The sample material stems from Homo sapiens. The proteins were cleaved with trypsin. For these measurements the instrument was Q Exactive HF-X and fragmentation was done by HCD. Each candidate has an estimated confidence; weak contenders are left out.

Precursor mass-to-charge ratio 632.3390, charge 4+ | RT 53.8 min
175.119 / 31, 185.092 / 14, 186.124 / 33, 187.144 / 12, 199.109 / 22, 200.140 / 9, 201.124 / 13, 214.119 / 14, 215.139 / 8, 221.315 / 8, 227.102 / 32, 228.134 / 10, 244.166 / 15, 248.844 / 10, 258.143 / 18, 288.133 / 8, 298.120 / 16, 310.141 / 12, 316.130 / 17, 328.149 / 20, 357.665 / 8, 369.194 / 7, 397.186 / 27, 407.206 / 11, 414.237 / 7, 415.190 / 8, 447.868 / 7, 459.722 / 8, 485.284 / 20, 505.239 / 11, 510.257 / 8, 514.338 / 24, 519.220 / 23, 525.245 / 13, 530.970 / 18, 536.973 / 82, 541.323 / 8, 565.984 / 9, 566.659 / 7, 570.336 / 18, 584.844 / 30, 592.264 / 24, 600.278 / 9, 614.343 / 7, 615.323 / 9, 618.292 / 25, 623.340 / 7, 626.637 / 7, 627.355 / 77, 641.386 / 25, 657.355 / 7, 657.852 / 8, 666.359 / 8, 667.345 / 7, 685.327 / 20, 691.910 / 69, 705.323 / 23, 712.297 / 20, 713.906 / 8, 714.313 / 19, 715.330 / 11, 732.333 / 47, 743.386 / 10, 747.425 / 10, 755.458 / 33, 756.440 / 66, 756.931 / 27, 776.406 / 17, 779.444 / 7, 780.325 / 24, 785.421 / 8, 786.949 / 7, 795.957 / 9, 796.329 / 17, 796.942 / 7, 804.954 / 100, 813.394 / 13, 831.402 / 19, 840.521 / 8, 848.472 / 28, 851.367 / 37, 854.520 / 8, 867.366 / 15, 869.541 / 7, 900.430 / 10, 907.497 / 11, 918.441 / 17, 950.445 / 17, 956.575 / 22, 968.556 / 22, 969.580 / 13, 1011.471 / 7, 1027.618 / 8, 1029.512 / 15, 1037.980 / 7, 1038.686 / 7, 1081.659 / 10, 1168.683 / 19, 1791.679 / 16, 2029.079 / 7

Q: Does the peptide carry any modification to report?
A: No reportable modification.

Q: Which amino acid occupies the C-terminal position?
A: R, arginine.

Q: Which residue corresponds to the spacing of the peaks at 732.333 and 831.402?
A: The gap amounts to 99.069; the matching residue is valine (V) at residue mass 99.068.

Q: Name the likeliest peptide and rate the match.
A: NVKEGCTVSPETISLNVKGPGLQR
ID confidence: almost certain

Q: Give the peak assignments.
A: 804.954 y15++, 536.973 y15+++, 627.355 y6, 691.910 y13++, 756.440 y14++, 732.333 b7, 186.124 a2, 755.458 y7, 227.102 PE internal, 175.119 y1, 584.844 y11++, 848.472 y16++, 641.386 y12++, 199.109 PE-CO internal, 968.556 y9, 328.149 PET internal, 1168.683 y11, 831.402 b8, 570.336 y5, 258.143 KE internal, 918.441 b9, 185.092 SP internal, 214.119 b2, 813.394 b8-H2O, 201.124 TV internal, 187.144 TI-CO internal, 310.141 PET-H2O internal, 228.134 LN internal, 900.430 b9-H2O, 747.425 y14-H2O++, 1081.659 y10, 200.140 LN-CO internal, 795.957 y15-H2O++, 565.984 y16+++, 541.323 y10++, 215.139 TI internal, 357.665 b7-H2O++, 854.520 y8, 459.722 b9++, 414.237 VKEG internal

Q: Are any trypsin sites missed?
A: The count is 2, after K3 and K18.

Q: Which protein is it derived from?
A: Dynamin-like GTPase OPA1, mitochondrial (OPA1, O60313), residues 370 to 393.

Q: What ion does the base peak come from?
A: m/z 804.954 is due to y15++, that is, the last 15 residues (PETISLNVKGPGLQR), charge 2+.